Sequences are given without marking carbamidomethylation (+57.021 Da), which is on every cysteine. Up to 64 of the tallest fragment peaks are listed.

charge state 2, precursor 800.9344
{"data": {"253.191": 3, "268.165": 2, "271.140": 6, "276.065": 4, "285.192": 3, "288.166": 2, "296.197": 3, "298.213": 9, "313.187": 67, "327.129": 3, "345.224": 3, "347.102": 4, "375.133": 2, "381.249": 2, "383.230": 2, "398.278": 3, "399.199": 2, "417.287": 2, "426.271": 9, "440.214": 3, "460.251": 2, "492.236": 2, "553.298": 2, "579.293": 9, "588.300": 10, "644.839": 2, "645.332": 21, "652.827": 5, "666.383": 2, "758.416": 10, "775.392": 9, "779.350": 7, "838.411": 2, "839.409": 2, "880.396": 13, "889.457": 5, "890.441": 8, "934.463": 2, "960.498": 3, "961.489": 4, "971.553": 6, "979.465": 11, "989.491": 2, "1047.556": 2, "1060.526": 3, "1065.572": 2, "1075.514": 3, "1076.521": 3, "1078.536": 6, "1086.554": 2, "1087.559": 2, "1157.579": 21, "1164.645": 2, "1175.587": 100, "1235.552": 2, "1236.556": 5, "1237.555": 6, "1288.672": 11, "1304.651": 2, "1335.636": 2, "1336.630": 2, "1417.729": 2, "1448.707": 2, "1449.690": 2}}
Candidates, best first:
1) ALQLPVVTGTEWMR, 90%
Modified residues: none
Formula: C72H117N19O20S
Theoretical neutral mass: 1599.8443 Da
Share of listed intensity explained: 62%
Cleavages seen: 7 of 13
Protein: Glutamine-dependent NAD(+) synthetase (nadE, Q1CXA5)
Species: Myxococcus xanthus
Precursor neutral mass: 1599.854 Da
Residues the ladder does not order: A1-Q3, G9-E11, W12-R14
Matched peaks: 285.192 [a3], 296.197 [int PVV], 313.187 [b3], 398.278 [a4], 426.271 [b4], 492.236 [y3], 579.293 [y10-H2O^2], 588.300 [y10^2], 644.839 [y11^2], 779.350 [y6], 880.396 [y7], 979.465 [y8], 1060.526 [y9-H2O], 1078.536 [y9], 1157.579 [y10-H2O], 1175.587 [y10], 1288.672 [y11]
Looks chimeric with: GNVQPDNILLVCDAMIGQDAVR (3+), giving 271.140 [b3], 345.224 [y3], 399.199 [b4], 460.251 [y4], 645.332 [y6], 758.416 [y7], 889.457 [y8], 960.498 [y9], 1075.514 [y10], 1235.552 [y11]

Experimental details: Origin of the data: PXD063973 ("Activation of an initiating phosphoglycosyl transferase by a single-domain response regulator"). Sample species: Myxococcus xanthus DK 1622. Recorded for this sample: strain: DK1622 background; material: cells. Protein cleavage by trypsin. Recorded with HCD fragmentation (instrument: Orbitrap Exploris 480).